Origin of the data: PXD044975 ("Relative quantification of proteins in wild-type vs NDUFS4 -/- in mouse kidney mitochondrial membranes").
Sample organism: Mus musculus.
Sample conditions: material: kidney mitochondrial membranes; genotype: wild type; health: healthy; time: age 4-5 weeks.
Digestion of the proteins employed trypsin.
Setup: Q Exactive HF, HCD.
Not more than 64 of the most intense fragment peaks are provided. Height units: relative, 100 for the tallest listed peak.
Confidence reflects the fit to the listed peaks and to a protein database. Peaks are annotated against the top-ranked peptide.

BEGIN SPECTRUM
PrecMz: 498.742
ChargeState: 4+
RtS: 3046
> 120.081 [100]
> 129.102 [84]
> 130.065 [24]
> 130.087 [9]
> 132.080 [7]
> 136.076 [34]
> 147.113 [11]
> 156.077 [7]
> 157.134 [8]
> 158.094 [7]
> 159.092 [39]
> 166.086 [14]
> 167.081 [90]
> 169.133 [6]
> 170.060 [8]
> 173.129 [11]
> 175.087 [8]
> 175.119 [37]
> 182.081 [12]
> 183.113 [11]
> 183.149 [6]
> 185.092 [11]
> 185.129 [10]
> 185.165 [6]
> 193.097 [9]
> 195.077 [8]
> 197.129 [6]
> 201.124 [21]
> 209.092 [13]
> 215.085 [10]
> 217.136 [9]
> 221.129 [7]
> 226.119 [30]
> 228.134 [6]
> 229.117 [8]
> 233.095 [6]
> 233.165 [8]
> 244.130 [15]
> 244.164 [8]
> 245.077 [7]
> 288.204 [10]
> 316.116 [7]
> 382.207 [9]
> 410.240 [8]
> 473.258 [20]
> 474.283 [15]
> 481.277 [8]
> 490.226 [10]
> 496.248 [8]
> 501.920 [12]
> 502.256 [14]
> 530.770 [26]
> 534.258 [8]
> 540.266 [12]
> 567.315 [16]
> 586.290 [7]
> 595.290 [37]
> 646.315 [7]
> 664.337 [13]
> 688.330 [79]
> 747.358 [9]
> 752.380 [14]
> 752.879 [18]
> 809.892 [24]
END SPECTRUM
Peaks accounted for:
175.119 → y1 +R
288.204 → y2 +L
474.283 → y3 +W
473.258 → y6++ +RWE
530.770 → y7++ +D
595.290 → y8++ +E
688.330 → y9++ +W
752.380 → y10++ +K
501.920 → y10+++
809.892 → y11++ +D
540.266 → y11+++
158.094 → y1-NH3
233.095 → a2
159.092 → W immonium
502.256 → y10+++ iso1
752.879 → y10++ iso1
Proposed sequence: EMIDKWEDRWEWLR - 99%
Modified residues: none | Chemical formula: C91H130N24O25S | Calculated monoisotopic mass: 1990.9360 Da | Explained intensity: 33% | Bond coverage: 9 of 13 | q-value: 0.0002 | Protein match: Spectrin beta chain, non-erythrocytic 1 (Sptbn1, Q62261) | Location: 2001-2014 | Taxon: Mus musculus | Neutral mass: 1990.939 Da | Order taken from the database: E1-I3, R9-E11